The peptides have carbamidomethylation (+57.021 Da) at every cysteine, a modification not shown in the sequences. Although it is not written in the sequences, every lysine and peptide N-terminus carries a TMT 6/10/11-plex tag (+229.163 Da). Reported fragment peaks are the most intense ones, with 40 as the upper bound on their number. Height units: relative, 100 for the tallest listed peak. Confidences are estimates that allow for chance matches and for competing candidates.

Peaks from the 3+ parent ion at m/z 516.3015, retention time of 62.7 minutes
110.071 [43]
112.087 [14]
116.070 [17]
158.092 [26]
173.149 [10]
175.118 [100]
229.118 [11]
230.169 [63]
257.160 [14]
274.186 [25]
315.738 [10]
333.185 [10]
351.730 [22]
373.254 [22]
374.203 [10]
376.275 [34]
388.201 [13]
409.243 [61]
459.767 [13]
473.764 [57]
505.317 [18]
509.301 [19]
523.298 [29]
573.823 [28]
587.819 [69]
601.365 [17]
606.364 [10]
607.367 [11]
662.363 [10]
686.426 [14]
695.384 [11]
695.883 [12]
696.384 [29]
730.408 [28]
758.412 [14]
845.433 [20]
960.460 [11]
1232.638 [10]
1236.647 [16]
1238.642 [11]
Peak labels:
- 175.118: y1
- 587.819: b6²⁺
- 230.169: whole tag
- 409.243: b3²⁺
- 473.764: b4²⁺
- 523.298: b5²⁺
- 730.408: y6
- 158.092: y1-NH3
- 274.186: y2
- 373.254: y3
- 351.730: b2²⁺
- 845.433: y7
- 601.365: y5
- 112.087: immonium R-NH3
- 257.160: y2-NH3
- 229.118: internal-EV
- 960.460: y8
Rank 1: KDDEVQ(deam)VVR (prob. 99%)
Modifications: deamidation on Q6; Monoisotopic mass: 1545.8768 Da; Matched intensity: 61%; Residues the ladder does not order: none

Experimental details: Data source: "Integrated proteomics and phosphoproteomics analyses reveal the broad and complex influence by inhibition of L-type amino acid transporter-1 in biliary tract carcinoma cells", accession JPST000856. The sample originates from Homo sapiens. Sample conditions: strain: HuCCT1; material: biliary tract cancer cells; extract: whole proteome. For digestion, trypsin was used. The instrument in this experiment was Q Exactive.